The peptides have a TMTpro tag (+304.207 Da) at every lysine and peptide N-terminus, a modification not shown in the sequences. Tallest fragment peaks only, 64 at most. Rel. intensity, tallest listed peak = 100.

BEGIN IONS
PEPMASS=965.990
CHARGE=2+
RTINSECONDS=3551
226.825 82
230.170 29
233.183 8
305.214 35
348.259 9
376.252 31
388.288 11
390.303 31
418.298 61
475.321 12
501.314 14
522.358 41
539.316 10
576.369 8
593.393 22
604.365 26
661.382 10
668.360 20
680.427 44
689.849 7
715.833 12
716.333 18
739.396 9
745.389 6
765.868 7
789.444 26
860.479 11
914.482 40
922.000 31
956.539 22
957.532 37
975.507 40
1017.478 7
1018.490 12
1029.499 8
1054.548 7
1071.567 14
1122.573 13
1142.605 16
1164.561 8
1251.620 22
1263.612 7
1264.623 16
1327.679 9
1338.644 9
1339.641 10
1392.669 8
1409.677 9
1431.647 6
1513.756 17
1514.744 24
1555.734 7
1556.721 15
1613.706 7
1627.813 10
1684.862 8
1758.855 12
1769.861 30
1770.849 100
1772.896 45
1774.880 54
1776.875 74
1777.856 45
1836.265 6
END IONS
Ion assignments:
  305.214 cleaved tag
  348.259 a1
  376.252 b1
  501.314 y4
  539.316 b2
  668.360 b3
  715.833 b9²⁺
  716.333 b9²⁺ iso1
  739.396 b4
  914.482 y7
  1017.478 b6
  1029.499 y8
  1164.561 b7
  1263.612 y10
  1392.669 y11
  1555.734 y12
Proposed sequence: AYEAYDFHEVVQR 90%
PTMs: only the fixed ones
Share of listed intensity explained: 17%
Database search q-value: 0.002
Residues the ladder does not order: H8-E9, V10-R13

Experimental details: Proteins were proteolysed with trypsin. The data come from Orbitrap Fusion Lumos.